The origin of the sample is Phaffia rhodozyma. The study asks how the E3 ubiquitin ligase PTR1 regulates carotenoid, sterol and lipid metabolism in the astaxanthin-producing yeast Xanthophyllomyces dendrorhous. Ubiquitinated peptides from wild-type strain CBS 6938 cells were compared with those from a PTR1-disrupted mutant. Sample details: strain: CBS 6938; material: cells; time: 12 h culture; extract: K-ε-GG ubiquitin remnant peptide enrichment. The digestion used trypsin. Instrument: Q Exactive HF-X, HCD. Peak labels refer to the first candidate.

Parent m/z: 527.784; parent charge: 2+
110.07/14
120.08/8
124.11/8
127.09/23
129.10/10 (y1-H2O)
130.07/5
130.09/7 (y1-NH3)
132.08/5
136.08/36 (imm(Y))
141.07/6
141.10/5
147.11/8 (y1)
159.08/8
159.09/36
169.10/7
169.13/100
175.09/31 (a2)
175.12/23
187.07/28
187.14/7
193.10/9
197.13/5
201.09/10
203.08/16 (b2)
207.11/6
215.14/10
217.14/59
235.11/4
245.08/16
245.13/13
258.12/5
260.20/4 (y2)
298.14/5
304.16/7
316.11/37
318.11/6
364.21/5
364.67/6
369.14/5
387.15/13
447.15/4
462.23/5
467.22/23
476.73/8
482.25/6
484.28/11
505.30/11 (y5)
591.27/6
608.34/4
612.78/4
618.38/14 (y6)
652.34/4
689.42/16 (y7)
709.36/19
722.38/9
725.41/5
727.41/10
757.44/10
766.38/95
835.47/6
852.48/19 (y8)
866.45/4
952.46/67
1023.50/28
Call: AMYALSGTLK
Est. probability: 99%
Modified residues: none; Chemical formula: C47H79N11O14S; Explained intensity: 17%; Cleavages seen: 6 of 9; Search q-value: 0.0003; Species: Phaffia rhodozyma; Neutral mass: 1053.553 Da; Residues the ladder does not order: A1-M2, S6-T8